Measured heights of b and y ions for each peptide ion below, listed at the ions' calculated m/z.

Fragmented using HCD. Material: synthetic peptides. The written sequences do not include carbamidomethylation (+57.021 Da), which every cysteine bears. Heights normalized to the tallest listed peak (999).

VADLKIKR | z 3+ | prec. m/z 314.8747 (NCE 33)
171.113 50 b2
175.119 789 y1
272.700 200 y4++
303.214 330 y2
329.242 300 y5++
386.756 100 y6++
416.298 999 y3
422.274 120 y7++
544.393 829 y4
657.477 190 y5
772.504 90 y6

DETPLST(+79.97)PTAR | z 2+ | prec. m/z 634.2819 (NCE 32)
175.119 170 y1
245.077 719 b2
246.156 50 y2
346.124 160 b3
444.257 779 y4
461.723 999 y8++
512.247 200 y9++
712.303 330 y6
825.387 110 y7
922.439 609 y8
1023.487 70 y9

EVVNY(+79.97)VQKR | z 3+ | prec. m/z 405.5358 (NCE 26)
175.119 90 y1
229.118 20 b2
265.674 20 y4++
303.214 50 y2
387.189 240 y5++
431.272 70 y3
444.210 999 y6++
493.745 779 y7++
530.341 110 y4
543.279 20 y8++
773.371 90 y5
887.414 70 y6

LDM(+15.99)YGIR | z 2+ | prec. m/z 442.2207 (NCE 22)
175.119 120 y1
229.118 420 b2
288.203 40 y2
328.165 350 y5++
345.224 330 y3
376.154 230 b3
385.679 190 y6++
508.288 519 y4
539.217 30 b4
596.238 20 b5
655.323 729 y5
709.323 30 b6
770.350 999 y6

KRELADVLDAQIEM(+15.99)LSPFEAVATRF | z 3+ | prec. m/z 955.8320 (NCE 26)
166.086 97 y1
322.187 97 y2
423.235 64 y3
494.272 258 y4
519.274 161 y9++
520.790 129 b9++
556.309 129 b10++
593.341 97 y5
620.338 516 b11++
664.378 129 y6
676.880 290 b12++
713.394 97 b6
741.402 387 b13++
793.420 161 y7
812.462 64 b7
814.919 483 b14++
871.461 516 b15++
914.977 644 b16++
940.489 97 y8
963.504 64 b17++
1037.038 64 b18++
1037.542 999 y9
1040.573 129 b9
1101.559 64 b19++
1111.611 97 b10
1124.573 580 y10
1186.612 161 b21++
1237.658 129 y11
1239.669 129 b11
1513.736 64 y13